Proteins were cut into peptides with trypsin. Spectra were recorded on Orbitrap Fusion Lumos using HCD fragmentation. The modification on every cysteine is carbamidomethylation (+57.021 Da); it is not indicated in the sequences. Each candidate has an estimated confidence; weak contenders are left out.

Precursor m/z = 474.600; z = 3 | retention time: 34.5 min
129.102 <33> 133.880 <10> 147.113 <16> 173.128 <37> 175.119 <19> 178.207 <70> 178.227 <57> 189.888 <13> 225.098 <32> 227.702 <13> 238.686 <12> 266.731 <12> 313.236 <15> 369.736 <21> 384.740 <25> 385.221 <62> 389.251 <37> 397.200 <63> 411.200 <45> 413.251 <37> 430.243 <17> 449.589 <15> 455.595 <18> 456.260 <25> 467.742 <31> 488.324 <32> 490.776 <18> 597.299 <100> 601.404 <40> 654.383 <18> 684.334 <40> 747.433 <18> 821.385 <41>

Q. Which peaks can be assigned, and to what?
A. y1+ at 147.113, y2+ at 389.251, y3+ at 488.324, y4+ at 601.404, y5++ at 369.736, y6++ at 413.251, b3+ at 385.221, b5+ at 597.299, b6+ at 684.334, b7+ at 821.385, b7++ at 411.200, b8++ at 467.742, y1-H2O+ at 129.102, internal SH at 225.098

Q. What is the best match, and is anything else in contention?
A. LRDPDSHIVK(gg)K
Probability correct: 0.90
Alternative assignments: LRDPDSHIVKK(gg), 0.05
Localization is not certain.